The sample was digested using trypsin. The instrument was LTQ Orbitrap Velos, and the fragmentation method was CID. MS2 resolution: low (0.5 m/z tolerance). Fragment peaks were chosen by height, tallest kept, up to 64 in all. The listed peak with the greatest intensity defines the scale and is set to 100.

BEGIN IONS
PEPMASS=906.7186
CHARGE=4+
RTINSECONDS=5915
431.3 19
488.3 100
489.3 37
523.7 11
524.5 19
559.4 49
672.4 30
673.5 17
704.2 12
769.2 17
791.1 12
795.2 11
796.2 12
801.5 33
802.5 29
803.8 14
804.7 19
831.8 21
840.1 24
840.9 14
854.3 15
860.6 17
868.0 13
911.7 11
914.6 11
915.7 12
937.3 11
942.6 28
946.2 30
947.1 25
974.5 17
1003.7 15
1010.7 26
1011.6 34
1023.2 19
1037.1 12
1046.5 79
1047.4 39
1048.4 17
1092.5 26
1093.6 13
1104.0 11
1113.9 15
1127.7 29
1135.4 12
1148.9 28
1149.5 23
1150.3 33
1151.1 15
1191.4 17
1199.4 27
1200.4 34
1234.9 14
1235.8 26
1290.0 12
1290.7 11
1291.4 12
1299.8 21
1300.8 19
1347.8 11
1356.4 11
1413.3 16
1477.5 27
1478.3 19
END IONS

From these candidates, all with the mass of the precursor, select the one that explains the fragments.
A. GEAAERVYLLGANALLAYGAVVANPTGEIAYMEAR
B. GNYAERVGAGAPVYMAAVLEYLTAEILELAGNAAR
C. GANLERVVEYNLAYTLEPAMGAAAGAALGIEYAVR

B
A count of matched b and y ions gives 3 for A, 21 for B and 3 for C.

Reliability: confident
Labelled peaks: 431.3 -> y4, 488.3 -> y5, 559.4 -> y6, 672.4 -> y7, 801.5 -> y8, 914.6 -> y9, 1290.0 -> y24++, 1046.5 -> b11, 769.2 -> b15++, 804.7 -> b16++, 840.1 -> b17++, 946.2 -> b19++, 1010.7 -> b20++, 1148.9 -> b22++, 1199.4 -> b23++, 1234.9 -> b24++, 489.3 -> y5 isotope, 673.5 -> y7 isotope, 1047.4 -> b11 isotope